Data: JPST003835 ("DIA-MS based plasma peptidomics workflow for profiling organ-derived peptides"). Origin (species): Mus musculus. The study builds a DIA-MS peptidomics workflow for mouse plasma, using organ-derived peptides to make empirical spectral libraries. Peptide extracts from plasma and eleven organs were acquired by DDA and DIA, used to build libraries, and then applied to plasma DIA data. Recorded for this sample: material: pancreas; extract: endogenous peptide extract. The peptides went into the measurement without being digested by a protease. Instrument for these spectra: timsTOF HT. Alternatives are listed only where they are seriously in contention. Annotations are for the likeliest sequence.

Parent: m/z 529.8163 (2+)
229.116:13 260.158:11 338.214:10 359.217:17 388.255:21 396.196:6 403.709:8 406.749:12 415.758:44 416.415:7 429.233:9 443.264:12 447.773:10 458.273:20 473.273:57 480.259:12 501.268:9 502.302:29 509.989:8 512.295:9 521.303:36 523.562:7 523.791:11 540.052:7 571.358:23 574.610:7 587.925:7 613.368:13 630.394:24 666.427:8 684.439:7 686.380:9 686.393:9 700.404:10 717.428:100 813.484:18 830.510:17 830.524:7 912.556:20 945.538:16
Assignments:
260.158: y2
388.255: y3
502.302: y4
630.394: y5
717.428: y6
359.217: y6^2+
830.510: y7
415.758: y7^2+
945.538: y8
473.273: y8^2+
229.116: b2
429.233: b4
912.556: b8
613.368: y5-NH3
700.404: y6-NH3
813.484: y7-NH3
406.749: y7-H2O^2+
447.773: b8-H2O^2+
521.303: p-NH3^2+
443.264: internal LSKN
458.273: internal SKNK
Likeliest peptide: LDLSKNKLQ - confident
PTMs: none
Error: +4.6 ppm
Intensity explained: 75%
Bonds covered: 8 of 8
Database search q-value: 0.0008
Precursor neutral mass: 1057.618 Da
Order not fixed by the main ion series: none